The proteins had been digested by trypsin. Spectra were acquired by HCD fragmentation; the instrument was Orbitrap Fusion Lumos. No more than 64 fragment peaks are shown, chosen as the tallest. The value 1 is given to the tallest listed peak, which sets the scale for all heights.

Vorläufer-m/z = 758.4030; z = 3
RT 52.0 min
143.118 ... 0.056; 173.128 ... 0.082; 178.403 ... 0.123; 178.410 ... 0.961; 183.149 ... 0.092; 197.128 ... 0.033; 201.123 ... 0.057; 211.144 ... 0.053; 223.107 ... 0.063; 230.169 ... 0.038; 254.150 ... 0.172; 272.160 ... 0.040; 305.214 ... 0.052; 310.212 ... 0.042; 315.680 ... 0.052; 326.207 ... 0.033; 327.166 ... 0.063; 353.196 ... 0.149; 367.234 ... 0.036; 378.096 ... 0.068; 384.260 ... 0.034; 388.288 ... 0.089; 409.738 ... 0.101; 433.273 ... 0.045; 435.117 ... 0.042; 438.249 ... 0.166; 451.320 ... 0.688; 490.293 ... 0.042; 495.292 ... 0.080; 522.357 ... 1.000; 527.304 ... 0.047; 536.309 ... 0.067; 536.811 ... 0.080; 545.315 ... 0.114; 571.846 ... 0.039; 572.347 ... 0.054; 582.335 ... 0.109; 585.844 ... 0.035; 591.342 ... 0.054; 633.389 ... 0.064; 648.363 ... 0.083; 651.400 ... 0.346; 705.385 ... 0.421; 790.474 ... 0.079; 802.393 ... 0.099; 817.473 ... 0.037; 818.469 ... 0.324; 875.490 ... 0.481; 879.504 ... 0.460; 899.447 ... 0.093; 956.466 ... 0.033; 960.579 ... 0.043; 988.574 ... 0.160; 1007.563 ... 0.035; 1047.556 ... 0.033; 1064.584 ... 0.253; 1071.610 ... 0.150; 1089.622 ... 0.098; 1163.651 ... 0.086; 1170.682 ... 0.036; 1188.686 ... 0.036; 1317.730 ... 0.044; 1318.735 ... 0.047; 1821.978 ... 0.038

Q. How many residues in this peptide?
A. The peptide is 18 residues long.

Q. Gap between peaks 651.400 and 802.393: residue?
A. The gap is 150.993, which matches cysteine (C) with trioxidation, residue mass 150.994.

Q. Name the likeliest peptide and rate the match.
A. (tmtpro)-GAGTGGLGLTVEGPC(triox)EAK(tmtpro)
Confidence: 90%

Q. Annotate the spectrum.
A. 173.128: int. TV-CO, 201.123: int. TV, 254.150: int. GLT-H2O, 272.160: int. GLT, 305.214: intact tag, 326.207: y3²⁺, 378.096: int. PC(triox)E, 433.273: b2, 435.117: int. EGPC(triox), 451.320: y1, 490.293: b3, 522.357: y2, 591.342: b4, 633.389: y3-H2O, 648.363: b5, 651.400: y3, 705.385: b6, 790.474: a7, 802.393: y4, 818.469: b7, 875.490: b8, 899.447: y5, 956.466: y6, 960.579: a9, 988.574: b9, 1071.610: b10-H2O, 1089.622: b10, 1170.682: b11-H2O, 1188.686: b11, 1317.730: b12, 1318.735: b12 iso1

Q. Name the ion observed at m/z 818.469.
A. It is b7 at m/z 818.469: the first 7 residues (GAGTGGL), charge 1+.